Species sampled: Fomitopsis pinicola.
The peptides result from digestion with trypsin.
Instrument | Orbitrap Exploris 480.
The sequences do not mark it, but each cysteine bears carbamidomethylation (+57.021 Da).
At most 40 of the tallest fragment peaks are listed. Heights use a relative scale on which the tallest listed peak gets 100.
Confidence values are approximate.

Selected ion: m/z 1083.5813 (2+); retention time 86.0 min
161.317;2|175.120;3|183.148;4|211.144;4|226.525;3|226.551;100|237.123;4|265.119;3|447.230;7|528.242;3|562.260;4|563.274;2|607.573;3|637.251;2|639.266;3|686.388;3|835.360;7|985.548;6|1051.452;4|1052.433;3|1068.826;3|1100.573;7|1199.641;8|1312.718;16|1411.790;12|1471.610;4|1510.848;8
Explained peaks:
| m/z | ion |
|---|---|
| 175.120 | y1 |
| 686.388 | y6 |
| 985.548 | y9 |
| 1100.573 | y10 |
| 1199.641 | y11 |
| 1312.718 | y12 |
| 1411.790 | y13 |
| 1510.848 | y14 |
| 528.242 | b5 |
| 639.266 | b6-NH3 |
Leading candidate: VGEQNQVVIVDLADANNVLR (90%)
Modifications: none
Formula: C92H156N28O32
Backbone bonds with an ion: 9 of 19
Neutral mass: 2165.148 Da
Order taken from the database: V1-N5, L12-D14, A15-L19